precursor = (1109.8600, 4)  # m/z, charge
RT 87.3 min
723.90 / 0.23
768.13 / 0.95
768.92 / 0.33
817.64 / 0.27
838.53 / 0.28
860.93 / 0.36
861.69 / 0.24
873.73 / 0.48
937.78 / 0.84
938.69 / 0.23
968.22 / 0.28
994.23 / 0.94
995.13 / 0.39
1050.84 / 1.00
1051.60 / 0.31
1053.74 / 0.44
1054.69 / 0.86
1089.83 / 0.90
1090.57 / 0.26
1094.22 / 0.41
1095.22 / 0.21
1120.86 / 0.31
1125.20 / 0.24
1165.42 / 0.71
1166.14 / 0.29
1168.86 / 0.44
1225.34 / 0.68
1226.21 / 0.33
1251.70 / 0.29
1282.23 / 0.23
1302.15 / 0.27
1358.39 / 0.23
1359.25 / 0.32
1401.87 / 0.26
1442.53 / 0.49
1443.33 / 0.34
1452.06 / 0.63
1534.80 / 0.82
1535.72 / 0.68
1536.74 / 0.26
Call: (tmt)-TK(tmt)GDTPASAASTGAAQIISAAGDTLSVPAPAVQHEDTIK(tmt) with an M+1 precursor
Reliability: 70%
Measured neutral mass: 4435.411 Da (M+1 peak)
Annotated peaks:
723.90 / 0.23 [b11++]
768.13 / 0.95 [?]
768.92 / 0.33 [?]
817.64 / 0.27 [?]
838.53 / 0.28 [?]
860.93 / 0.36 [b4]
861.69 / 0.24 [?]
873.73 / 0.48 [b15++]
937.78 / 0.84 [b16++]
938.69 / 0.23 [?]
968.22 / 0.28 [?]
994.23 / 0.94 [?]
995.13 / 0.39 [?]
1050.84 / 1.00 [?]
1051.60 / 0.31 [?]
1053.74 / 0.44 [?]
1054.69 / 0.86 [?]
1089.83 / 0.90 [y19++]
1090.57 / 0.26 [?]
1094.22 / 0.41 [b19++]
1095.22 / 0.21 [?]
1120.86 / 0.31 [?]
1125.20 / 0.24 [y20++]
1165.42 / 0.71 [b21++]
1166.14 / 0.29 [?]
1168.86 / 0.44 [y21++]
1225.34 / 0.68 [y22++]
1226.21 / 0.33 [?]
1251.70 / 0.29 [?]
1282.23 / 0.23 [?]
1302.15 / 0.27 [b24++]
1358.39 / 0.23 [b25++]
1359.25 / 0.32 [?]
1401.87 / 0.26 [b26++]
1442.53 / 0.49 [?]
1443.33 / 0.34 [?]
1452.06 / 0.63 [?]
1534.80 / 0.82 [?]
1535.72 / 0.68 [?]
1536.74 / 0.26 [?]

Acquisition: The sample under study is from Mus musculus. The digestion used trypsin. Precursors were fragmented using CID; instrument: LTQ Orbitrap Velos. Low-resolution MS/MS; allow 0.5 m/z on fragment masses.